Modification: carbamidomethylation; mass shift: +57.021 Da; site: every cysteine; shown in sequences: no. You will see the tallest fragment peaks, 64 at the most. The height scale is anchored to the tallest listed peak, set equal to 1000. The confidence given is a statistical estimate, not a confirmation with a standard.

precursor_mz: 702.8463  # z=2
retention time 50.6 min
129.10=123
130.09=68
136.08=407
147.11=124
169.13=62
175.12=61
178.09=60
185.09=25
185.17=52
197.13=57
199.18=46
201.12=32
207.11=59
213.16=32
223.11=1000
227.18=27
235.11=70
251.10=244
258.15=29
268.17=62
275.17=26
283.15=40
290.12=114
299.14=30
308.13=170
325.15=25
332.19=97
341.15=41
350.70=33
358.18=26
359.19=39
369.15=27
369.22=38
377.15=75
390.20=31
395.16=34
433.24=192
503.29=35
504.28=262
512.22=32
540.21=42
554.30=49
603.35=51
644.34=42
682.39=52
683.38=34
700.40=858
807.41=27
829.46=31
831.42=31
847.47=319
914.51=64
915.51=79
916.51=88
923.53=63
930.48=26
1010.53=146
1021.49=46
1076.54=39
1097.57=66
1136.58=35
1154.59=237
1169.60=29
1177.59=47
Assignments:
223.11	a2
700.40	y7
136.08	immonium Y
847.47	y8
504.28	y5
251.10	b2
1154.59	y11
433.24	y4
308.13	b3
1010.53	y9
147.11	y1
129.10	y1-H2O
290.12	b3-H2O
332.19	y3
377.15	b4-H2O
130.09	y1-NH3
1097.57	y10
169.13	internal PV-CO
268.17	internal PVA
197.13	internal PV
682.39	y7-H2O
603.35	y6
554.30	internal PVATGQ
540.21	b5-H2O
369.22	internal PVAT
1136.58	y11-H2O
683.38	y7-NH3
395.16	b4
350.70	y7(2+)
829.46	y8-H2O
258.15	y2-NH3
275.17	y2
358.18	internal ATGQ
Peptide call: SYGSYFPVATGQK
Certainty: confident
Mods: none | Theoretical neutral mass: 1403.6721 Da | Intensity explained: 79%

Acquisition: The sample was prepared from Zalophus californianus. Conditions of this sample: material: cerebrospinal fluid; setting: stranded animals in rehabilitation, collected post-mortem. Digestion of the proteins employed trypsin. The instrument in this experiment was Orbitrap Fusion Lumos.